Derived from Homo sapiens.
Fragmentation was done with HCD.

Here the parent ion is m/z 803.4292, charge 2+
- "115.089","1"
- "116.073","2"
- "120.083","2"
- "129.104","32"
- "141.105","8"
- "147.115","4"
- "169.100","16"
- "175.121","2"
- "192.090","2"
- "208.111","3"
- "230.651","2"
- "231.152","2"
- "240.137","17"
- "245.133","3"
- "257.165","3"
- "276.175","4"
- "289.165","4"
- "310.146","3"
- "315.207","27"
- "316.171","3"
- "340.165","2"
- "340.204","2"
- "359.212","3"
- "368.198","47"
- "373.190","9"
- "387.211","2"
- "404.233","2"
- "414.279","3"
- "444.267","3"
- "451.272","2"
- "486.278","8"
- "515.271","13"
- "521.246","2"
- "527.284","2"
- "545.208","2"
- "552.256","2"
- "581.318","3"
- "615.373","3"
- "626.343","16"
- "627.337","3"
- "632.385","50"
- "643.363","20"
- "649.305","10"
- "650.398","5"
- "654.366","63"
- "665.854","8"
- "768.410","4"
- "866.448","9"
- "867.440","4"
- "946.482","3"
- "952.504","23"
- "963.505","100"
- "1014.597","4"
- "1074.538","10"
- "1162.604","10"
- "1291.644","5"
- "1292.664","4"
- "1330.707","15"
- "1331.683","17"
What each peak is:
| m/z | ion |
|---|---|
| 147.115 | y1+ |
| 315.207 | y3+ |
| 654.366 | y6+ |
| 866.448 | y8+ |
| 963.505 | y9+ |
| 1162.604 | y11+ |
| 1330.707 | y13+ |
| 665.854 | y13++ |
| 276.175 | b2+ |
| 444.267 | b4+ |
| 643.363 | b6+ |
| 952.504 | b9+ |
| 129.104 | y1-H2O+ |
| 946.482 | y9-NH3+ |
| 1074.538 | y10-NH3+ |
| 626.343 | b6-NH3+ |
| 615.373 | a6+ |
| 141.105 | internal PA-CO |
| 169.100 | internal PA |
| 240.137 | internal PAA |
| 245.133 | internal FP |
| 310.146 | internal PPD |
| 316.171 | internal FPA |
| 340.165 | internal PNQ |
| 368.198 | internal PAAQ |
| 387.211 | internal FPAA |
| 521.246 | internal PPDPN |
| 649.305 | internal PPDPNQ |
| 120.083 | Imm-F |
Plausible peptides:
- KFPAAQPPDPNQPAK (0.99)
Elemental formula: C73H112N20O21; Monoisotopic mass: 1604.8311 Da; Mass error: +7.9 ppm; Share of listed intensity explained: 74%; Backbone bonds with an ion: 7 of 14; Organism: Homo sapiens; Measured neutral mass: 1604.844 Da; Order taken from the database: K1-F2, P3-A4, A5-Q6, P8-D9, P10-Q12, P13-A14